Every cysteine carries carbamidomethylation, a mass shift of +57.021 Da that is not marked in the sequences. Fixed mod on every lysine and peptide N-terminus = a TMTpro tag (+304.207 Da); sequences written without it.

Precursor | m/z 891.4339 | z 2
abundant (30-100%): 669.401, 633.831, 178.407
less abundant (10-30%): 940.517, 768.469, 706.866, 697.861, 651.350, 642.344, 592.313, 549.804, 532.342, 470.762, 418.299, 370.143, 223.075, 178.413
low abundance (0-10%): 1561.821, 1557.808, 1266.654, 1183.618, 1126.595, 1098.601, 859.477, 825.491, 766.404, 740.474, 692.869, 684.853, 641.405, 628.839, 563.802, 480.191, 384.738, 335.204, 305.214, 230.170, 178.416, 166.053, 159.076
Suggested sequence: LNHVGDWGTQFGM(ox) (99%)
Elemental formula: C73[13C]7H117N19[15N]2O23S
Calculated monoisotopic mass: 1780.8527 Da
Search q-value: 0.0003
Residues the ladder does not order: T9-Q10
Fragment ions:
m/z 159.08: y2-CH4SO
m/z 166.05: y1
m/z 223.08: y2
m/z 305.21: tag ion
m/z 370.14: y3
m/z 418.30: b1
m/z 470.76: b6 2+
m/z 480.19: y4-H2O
m/z 532.34: b2
m/z 563.80: b7 2+
m/z 592.31: b8 2+
m/z 633.83: b9-H2O 2+
m/z 641.41: a3
m/z 669.40: b3
m/z 697.86: b10-H2O 2+
m/z 706.87: b10 2+
m/z 740.47: a4
m/z 768.47: b4
m/z 825.49: b5
m/z 940.52: b6
m/z 1098.60: a7
m/z 1126.60: b7
m/z 1183.62: b8
m/z 1266.65: b9-H2O

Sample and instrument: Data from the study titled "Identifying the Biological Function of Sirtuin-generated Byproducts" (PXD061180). The specimen is from Homo sapiens. Experimental condition: strain: HCT116; material: cell lysate; extract: soluble fraction after 48-58 °C heat gradient; multiplexed treatments: water control, O-acetyl-ADP-ribose, ADP-ribose, nicotinamide, NAD, AMP (1 mM each). Digestion: trypsin. MS2 spectra: HCD, acquired on Orbitrap Fusion Lumos.